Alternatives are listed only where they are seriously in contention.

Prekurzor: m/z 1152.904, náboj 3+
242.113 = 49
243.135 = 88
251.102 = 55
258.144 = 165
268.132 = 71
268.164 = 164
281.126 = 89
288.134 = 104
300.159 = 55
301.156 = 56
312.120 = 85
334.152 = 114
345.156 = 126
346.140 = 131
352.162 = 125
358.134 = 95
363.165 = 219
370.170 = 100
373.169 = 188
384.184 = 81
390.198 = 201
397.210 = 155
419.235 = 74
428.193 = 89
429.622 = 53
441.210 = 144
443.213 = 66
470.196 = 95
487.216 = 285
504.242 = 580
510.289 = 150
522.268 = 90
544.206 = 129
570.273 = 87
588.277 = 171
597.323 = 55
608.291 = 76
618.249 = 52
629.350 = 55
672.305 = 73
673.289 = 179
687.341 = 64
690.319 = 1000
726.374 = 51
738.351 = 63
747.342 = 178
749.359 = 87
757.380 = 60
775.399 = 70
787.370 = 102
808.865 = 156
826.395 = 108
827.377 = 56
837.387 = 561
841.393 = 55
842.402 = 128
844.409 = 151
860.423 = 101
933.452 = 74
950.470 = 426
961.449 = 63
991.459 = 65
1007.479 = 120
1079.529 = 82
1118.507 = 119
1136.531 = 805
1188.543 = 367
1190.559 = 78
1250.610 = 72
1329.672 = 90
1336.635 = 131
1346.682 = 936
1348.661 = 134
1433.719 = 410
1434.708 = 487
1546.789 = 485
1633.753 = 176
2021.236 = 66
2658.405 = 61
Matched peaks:
390.20: y3
504.24: y4
690.32: y5
837.39: y6
950.47: y7
1136.53: y9
1346.68: y11
1433.72: y12
1546.79: y13
363.17: b3
258.14: y2-H2O
373.17: y3-NH3
487.22: y4-NH3
672.31: y5-H2O
673.29: y5-NH3
933.45: y7-NH3
345.16: b3-H2O
346.14: b3-NH3
618.25: b6-H2O
860.42: b8-NH3
1118.51: b10-NH3
1188.54: b11-H2O
243.14: int(LE)
251.10: int(YS)
268.16: int(PIG)
334.15: int(FW)
358.13: int(NNE)
397.21: int(PIGE)
443.21: int(LEEA)
510.29: int(PIGEL)
Candidate sequences:
* QAYSEGKLEEAFGTGTAAVISPIGELFWNNEK	probable
Cleavages seen: 10 of 31
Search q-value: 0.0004
From protein: Branched-chain-amino-acid aminotransferase (ilvE, A0A0B6AH93)
Residues: 288-319
Observed mass: 3455.690 Da
Order not fixed by the main ion series: Q1-Y3, S4-V19, P22-I23, G24-E25, N30-K32

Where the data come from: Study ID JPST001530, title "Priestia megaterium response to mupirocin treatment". Sample source (organism): Priestia megaterium NBRC 15308 = ATCC 14581. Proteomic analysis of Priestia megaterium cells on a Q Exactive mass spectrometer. Experimental condition: strain: NBRC 15308 (ATCC 14581). The protein sample was treated with trypsin for digestion. Data acquired on Q Exactive.